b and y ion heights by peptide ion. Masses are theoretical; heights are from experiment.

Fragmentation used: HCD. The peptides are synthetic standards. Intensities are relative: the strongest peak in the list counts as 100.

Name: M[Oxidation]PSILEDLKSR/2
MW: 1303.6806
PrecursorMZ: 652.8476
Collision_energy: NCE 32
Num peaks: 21
175.119 10 y1
245.095 39 b2
262.151 11 y2
332.127 10 b3
374.203 3 y6^2
390.246 9 y3
430.745 12 y7^2
445.212 6 b4
487.287 5 y8^2
503.330 38 y4
530.803 15 y9^2
558.296 5 b5
579.330 29 y10^2
618.357 30 y5
687.338 2 b6
747.400 58 y6
802.365 2 b7
860.484 100 y7
973.568 39 y8
1060.600 45 y9
1157.652 19 y10

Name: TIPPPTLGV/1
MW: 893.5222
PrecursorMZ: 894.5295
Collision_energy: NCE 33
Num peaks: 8
215.139 3 b2
288.192 2 y3
312.192 1 b3
409.245 3 b4
486.292 11 y5
506.297 8 b5
583.345 58 y6
680.398 100 y7

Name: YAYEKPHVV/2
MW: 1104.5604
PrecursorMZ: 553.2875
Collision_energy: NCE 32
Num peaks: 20
118.086 3 y1
217.155 19 y2
235.108 73 b2
328.158 6 b5^2
354.214 21 y3
398.171 10 b3
436.237 39 y7^2
445.214 11 b7^2
451.266 100 y4
471.756 25 y8^2
494.748 5 b8^2
527.214 6 b4
579.361 35 y5
655.309 32 b5
708.404 35 y6
752.361 2 b6
871.467 74 y7
889.420 21 b7
942.504 34 y8
988.489 2 b8

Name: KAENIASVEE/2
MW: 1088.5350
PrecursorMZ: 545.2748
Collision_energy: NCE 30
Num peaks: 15
148.060 100 y1
200.139 6 b2
277.103 42 y2
314.177 9 b6^2
329.182 6 b3
357.693 12 b7^2
376.171 6 y3
443.225 9 b4
463.203 6 y4
534.241 5 y5
556.309 31 b5
627.346 38 b6
714.378 53 b7
813.446 83 b8
942.489 48 b9

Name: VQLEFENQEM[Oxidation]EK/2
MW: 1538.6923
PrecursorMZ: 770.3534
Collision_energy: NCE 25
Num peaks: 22
147.113 3 y1
228.134 100 b2
276.155 4 y2
341.218 25 b3
423.191 8 y3
470.261 16 b4
535.727 5 y8^2
552.233 9 y4
600.248 1 y9^2
617.329 4 b5
656.790 17 y10^2
680.292 6 y5
720.819 12 y11^2
746.372 4 b6
794.335 24 y6
860.415 1 b7
923.378 26 y7
988.473 2 b8
1070.446 53 y8
1117.516 2 b9
1199.489 49 y9
1312.573 94 y10

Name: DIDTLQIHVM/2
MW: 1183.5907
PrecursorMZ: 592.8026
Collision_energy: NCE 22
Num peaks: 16
150.058 18 y1
229.118 50 b2
249.127 5 y2
344.145 20 b3
386.186 23 y3
445.193 24 b4
478.747 8 y8^2
499.270 18 y4
518.277 6 b9^2
558.277 13 b5
627.328 37 y5
686.336 8 b6
740.412 32 y6
936.479 5 b8
956.487 100 y8
1035.547 8 b9

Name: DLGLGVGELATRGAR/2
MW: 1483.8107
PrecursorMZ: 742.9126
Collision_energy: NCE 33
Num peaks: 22
175.119 10 y1
229.118 6 b2
286.140 18 b3
303.178 5 y3
372.727 6 y7^2
399.224 2 b4
456.245 6 b5
465.759 2 y9^2
515.294 2 y10^2
543.804 4 y11^2
555.314 2 b6
600.346 4 y12^2
620.338 1 b13^2
628.857 11 y13^2
631.363 1 y6
685.399 100 y14^2
744.448 3 y7
930.512 6 y9
1086.601 4 y11
1182.648 2 b12
1239.669 2 b13
1310.706 3 b14

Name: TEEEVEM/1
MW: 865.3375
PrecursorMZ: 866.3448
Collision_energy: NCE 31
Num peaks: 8
150.058 5 y1
231.098 86 b2
279.101 9 y2
360.140 67 b3
378.169 7 y3
489.183 100 b4
588.251 18 b5
717.294 8 b6

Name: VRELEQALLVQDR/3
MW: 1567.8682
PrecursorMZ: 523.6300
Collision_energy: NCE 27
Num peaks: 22
175.119 7 y1
256.177 1 b2
259.140 5 y4^2
290.146 5 y2
314.177 5 b5^2
315.682 8 y5^2
372.224 4 y6^2
378.206 18 b6^2
413.725 30 b7^2
418.204 34 y3
470.267 10 b8^2
498.303 6 b4
517.273 90 y4
526.809 3 b9^2
627.346 16 b5
630.357 100 y5
743.441 30 y6
755.405 22 b6
814.478 14 y7
826.442 74 b7
939.526 35 b8
1052.610 8 b9

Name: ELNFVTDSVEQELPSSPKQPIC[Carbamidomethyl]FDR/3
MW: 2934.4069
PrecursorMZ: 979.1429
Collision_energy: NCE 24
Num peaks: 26
175.119 4 y1
243.134 6 b2
357.177 18 b3
504.245 16 b4
580.798 4 y9^2
597.245 1 y4
603.314 11 b5
624.314 1 y10^2
704.361 2 b6
716.356 28 y12^2
772.898 7 y13^2
807.382 7 y6
819.388 1 b7
837.419 2 y14^2
901.449 7 y15^2
935.440 1 y7
965.970 18 y16^2
1015.504 7 y17^2
1059.020 16 y18^2
1116.534 24 y19^2
1160.588 2 y9
1167.057 100 y20^2
1216.592 46 y21^2
1290.126 15 y22^2
1347.147 9 y23^2
1431.705 7 y12

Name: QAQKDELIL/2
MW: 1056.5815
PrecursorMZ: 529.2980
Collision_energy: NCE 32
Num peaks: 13
132.102 45 y1
200.103 9 b2
245.186 41 y2
328.162 10 b3
350.667 6 b6^2
407.209 19 b7^2
463.751 9 b8^2
571.283 3 b5
700.326 40 b6
730.435 3 y6
813.410 100 b7
858.493 6 y7
926.494 8 b8

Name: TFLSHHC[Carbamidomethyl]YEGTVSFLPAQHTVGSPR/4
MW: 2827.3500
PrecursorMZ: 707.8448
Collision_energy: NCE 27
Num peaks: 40
175.119 5 y1
249.123 24 b2
272.172 6 y2
362.207 5 b3
377.204 11 y7^2
416.225 10 y4
441.233 3 y8^2
442.198 8 b7^2
515.294 14 y5
523.729 10 b8^2
525.278 93 y10^2
581.820 27 y11^2
588.251 36 b9^2
616.341 19 y6
616.761 20 b10^2
626.294 3 b16^3
655.354 20 y12^2
667.285 37 b11^2
698.870 100 y13^2
702.674 22 y19^3
716.819 21 b12^2
723.357 7 b6
748.404 22 y14^2
753.400 15 y7
760.335 13 b13^2
794.047 4 y21^3
798.928 8 y15^2
823.057 9 y22^3
824.058 7 b22^3
827.439 19 y16^2
833.870 4 b14^2
853.069 4 b23^3
860.752 23 y23^3
890.412 11 b15^2
891.960 5 y17^2
952.496 8 y9
1049.549 40 y10
1175.494 5 b9
1232.515 4 b10
1333.563 3 b11

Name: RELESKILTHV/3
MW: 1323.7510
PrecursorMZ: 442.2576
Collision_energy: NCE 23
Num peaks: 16
118.086 20 y1
255.145 23 y2
291.684 14 y5^2
355.732 6 y6^2
356.193 16 y3
372.206 10 b6^2
399.248 93 y7^2
428.748 19 b7^2
469.277 47 y4
485.290 10 b8^2
528.278 100 b4
535.814 16 b9^2
582.361 66 y5
604.343 65 b10^2
615.310 42 b5
743.405 33 b6

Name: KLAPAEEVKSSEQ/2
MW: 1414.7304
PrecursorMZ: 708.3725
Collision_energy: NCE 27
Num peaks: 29
147.076 15 y1
242.186 23 b2
276.119 5 y2
313.223 100 b3
363.151 4 y3
410.276 1 b4
450.183 6 y4
481.313 7 b5
527.301 3 b10^2
552.264 37 y10^2
570.817 7 b11^2
578.278 27 y5
587.783 50 y11^2
610.356 12 b6
635.338 44 b12^2
644.325 5 y12^2
677.346 17 y6
739.398 15 b7
806.389 9 y7
838.467 32 b8
935.432 7 y8
966.562 16 b9
1006.469 8 y9
1053.594 5 b10
1103.521 98 y10
1140.626 4 b11
1174.559 38 y11
1269.668 4 b12
1287.643 12 y12